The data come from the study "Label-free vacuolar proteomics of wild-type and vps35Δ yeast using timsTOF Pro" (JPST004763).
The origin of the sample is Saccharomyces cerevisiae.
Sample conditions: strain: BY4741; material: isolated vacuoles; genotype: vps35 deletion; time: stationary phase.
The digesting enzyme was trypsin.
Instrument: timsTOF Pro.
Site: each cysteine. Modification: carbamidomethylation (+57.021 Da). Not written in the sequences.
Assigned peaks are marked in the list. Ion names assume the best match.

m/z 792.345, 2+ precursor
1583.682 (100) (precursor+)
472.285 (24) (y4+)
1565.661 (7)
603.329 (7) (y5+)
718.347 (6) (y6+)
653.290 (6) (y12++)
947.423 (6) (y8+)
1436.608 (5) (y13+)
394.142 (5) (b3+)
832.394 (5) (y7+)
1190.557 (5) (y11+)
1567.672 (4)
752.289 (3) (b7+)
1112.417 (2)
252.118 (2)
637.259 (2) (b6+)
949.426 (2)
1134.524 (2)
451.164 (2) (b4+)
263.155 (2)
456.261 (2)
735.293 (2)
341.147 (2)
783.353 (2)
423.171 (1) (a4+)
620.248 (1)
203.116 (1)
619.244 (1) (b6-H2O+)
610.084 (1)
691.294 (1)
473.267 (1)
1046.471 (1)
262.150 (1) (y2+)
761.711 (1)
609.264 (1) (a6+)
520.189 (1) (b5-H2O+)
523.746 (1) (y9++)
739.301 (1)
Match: FMDGSVDNDMPISR
P(correct): 0.99
Calculated mass: 1582.6756 Da
Intensity explained: 83%
Bond coverage: 11 of 13
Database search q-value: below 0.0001
Source protein: Triacylglycerol lipase 5 (TGL5, Q12043)
Protein positions: 373-386
Species: Saccharomyces cerevisiae